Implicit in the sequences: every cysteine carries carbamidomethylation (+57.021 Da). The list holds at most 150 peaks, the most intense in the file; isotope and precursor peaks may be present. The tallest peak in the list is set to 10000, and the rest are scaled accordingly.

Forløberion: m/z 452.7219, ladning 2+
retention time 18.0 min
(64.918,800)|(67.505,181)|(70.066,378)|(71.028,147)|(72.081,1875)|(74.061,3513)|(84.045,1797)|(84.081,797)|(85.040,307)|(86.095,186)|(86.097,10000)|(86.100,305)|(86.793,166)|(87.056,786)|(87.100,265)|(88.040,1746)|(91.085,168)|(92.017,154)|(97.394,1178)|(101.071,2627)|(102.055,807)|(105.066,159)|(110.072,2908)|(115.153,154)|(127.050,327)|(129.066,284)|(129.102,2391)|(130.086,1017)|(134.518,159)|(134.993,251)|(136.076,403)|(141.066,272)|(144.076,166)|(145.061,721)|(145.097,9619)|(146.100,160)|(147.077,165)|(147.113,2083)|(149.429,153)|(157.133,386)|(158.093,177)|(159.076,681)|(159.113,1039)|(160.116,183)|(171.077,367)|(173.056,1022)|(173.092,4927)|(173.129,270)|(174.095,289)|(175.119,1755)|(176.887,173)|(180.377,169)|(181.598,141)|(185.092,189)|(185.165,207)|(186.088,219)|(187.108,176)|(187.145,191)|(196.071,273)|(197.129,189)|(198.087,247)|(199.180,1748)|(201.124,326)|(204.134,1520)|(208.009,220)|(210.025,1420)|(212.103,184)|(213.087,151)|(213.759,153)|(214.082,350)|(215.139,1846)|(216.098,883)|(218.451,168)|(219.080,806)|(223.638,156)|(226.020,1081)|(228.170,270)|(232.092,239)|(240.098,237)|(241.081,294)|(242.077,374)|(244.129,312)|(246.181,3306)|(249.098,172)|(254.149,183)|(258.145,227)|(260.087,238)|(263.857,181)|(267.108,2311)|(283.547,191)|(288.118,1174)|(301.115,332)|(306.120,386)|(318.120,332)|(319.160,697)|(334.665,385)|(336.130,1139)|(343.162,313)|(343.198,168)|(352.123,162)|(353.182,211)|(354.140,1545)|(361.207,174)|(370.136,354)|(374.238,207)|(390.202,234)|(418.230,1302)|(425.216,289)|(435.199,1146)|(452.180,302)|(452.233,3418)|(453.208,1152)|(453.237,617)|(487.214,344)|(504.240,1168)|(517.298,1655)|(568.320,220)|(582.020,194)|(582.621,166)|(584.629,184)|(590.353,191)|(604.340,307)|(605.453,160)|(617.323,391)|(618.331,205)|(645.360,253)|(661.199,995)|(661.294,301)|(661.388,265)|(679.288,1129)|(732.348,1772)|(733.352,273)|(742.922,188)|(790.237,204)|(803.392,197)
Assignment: TADINADGK [99%]
Calculated mass: 903.4298 Da
Matched intensity: 42%
Backbone bonds with an ion: 8 of 8
From protein: EF-hand domain-containing protein (PLOB_00004413, A0ABN8QCI7)
Position in protein: 174-182
Organism: Porites lobata
Precursor neutral mass: 903.429 Da
Order not shown by the fragments: none
Assignments: 74.061 a1+, 84.081 K-NH3 immonium, 86.097 L/I immonium, 87.056 N immonium, 88.040 D immonium, 129.102 y1-H2O+, 130.086 y1-NH3+, 145.097 a2+, 146.100 a2+ 13C, 147.113 y1+, 173.092 b2+, 174.095 b2+ 13C, 187.108 y2-NH3+, 204.134 y2+, 288.118 b3+, 301.115 internal NAD, 319.160 y3+, 343.162 internal DIN, 390.202 y4+, 487.214 y5-NH3+, 504.240 y5+, 617.323 y6+, 618.331 y6+ 13C, 732.348 y7+, 733.352 y7+ 13C, 803.392 y8+
Another precursor seems to contribute: DGSQVGDVK/2 at m/z 452.72, with 173.056 b2+, 246.181 y2+, 260.087 b3+, 361.207 y3+, 418.230 y4+, 517.298 y5+, 645.360 y6+

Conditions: Origin (species): Porites lobata. Cleaved with trypsin. The measurements used Q Exactive as the mass spectrometer and HCD for fragmentation.